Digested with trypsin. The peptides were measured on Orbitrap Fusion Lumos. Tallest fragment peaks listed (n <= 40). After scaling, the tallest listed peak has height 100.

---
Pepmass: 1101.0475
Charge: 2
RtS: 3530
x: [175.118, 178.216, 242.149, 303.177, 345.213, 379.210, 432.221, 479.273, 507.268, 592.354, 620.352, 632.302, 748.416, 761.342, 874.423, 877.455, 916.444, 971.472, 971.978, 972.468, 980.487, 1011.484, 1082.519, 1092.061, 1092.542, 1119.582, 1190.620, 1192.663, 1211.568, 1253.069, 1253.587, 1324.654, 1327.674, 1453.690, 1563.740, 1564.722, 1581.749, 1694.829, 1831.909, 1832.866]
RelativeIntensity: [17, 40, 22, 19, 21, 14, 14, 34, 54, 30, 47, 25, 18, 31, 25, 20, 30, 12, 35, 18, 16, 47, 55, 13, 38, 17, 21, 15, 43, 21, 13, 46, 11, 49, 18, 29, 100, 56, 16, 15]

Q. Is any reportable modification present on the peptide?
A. No.

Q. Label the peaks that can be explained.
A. 175.118 = y1, 303.177 = y3, 432.221 = y4, 632.302 = y6, 761.342 = y7, 874.423 = y8, 1011.484 = y9, 1082.519 = y10, 1211.568 = y11, 1324.654 = y12, 1453.690 = y13, 1581.749 = y14, 1694.829 = y15, 1831.909 = y16, 916.444 = y16^2, 980.487 = y17^2, 242.149 = b2, 507.268 = b4, 620.352 = b5, 748.416 = b6, 877.455 = b7, 1119.582 = b9, 1190.620 = b10, 1327.674 = b11, 1563.740 = y14-H2O, 1564.722 = y14-NH3, 971.472 = y17-H2O^2, 971.978 = y17-NH3^2, 479.273 = a4, 592.354 = a5, 1092.061 = prec-H2O^2, 1092.542 = prec-NH3^2, 379.210 = QHI internal

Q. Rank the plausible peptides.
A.
* LQQHIQELEAHLEAEEGAR [0.99]

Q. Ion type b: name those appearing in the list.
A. b2, b4, b5, b6, b7, b9, b10 and b11.

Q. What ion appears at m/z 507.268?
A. For m/z 507.268, the assignment is b4: the first 4 residues (LQQH), charge 1+.